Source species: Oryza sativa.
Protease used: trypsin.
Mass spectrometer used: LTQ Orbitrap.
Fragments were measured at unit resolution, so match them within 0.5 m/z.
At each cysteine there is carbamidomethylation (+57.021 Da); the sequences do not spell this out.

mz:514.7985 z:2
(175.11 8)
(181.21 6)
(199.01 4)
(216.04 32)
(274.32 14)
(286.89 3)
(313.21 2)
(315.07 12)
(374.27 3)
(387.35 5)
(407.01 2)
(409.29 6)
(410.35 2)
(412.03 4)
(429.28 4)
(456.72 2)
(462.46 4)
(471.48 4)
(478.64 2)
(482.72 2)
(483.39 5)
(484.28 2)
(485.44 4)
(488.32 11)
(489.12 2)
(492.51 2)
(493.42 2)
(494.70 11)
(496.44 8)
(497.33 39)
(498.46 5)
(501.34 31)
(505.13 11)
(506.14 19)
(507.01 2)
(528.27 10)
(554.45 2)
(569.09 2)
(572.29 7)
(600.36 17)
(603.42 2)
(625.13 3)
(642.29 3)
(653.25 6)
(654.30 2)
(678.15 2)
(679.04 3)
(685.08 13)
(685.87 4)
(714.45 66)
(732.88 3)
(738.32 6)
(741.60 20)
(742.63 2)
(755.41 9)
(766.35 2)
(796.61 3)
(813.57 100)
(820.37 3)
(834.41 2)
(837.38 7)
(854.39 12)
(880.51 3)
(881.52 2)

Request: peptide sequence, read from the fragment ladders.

Precursor m/z 514.7985, charge 2+, neutral mass 1027.582 Da.

From the C-terminus, the y series, with water plus one proton (19.018) as its origin:
y1 175.11: +156.09 = R
y2 274.32: +99.21 = V
y3 387.35: +113.03 = L/I
y4 501.34: +113.99 = N
y5 600.36: +99.02 = V
y6 714.45: +114.09 = N
y7 813.57: +99.12 = V
Step from the final y ion to the whole peptide (MH+): 215.02 = a gap that fits K/Q + S, or N + T (order open)

Start at 1.007 (a proton) and follow the b series from the N-terminus:
b2 216.04: +215.03 = a gap that fits K/Q + S, or N + T (order open)
b3 315.07: +99.03 = V
b4 429.28: +114.21 = N
b5 528.27: +98.99 = V
b6 642.29: +114.02 = N
b7 755.41: +113.12 = L/I
b8 854.39: +98.98 = V
From the last b ion to the whole peptide (MH+ - H2O): 156.19 = R

The steps fix <gap 215.03>VNVNLVR, where a mass stands for residues that they leave open. I and L are not distinguished.

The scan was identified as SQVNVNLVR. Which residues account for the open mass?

215.03: SQ, 215.091 by calculation
The peptide's calculated mass is 1027.577 Da.

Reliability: 0.99
Marked peaks: 175.11 (y1+), 274.32 (y2+), 387.35 (y3+), 501.34 (y4+), 600.36 (y5+), 714.45 (y6+), 813.57 (y7+), 216.04 (b2+), 315.07 (b3+), 429.28 (b4+), 528.27 (b5+), 642.29 (b6+), 755.41 (b7+), 854.39 (b8+), 199.01 (b2-NH3+), 738.32 (b7-NH3+), 837.38 (b8-NH3+)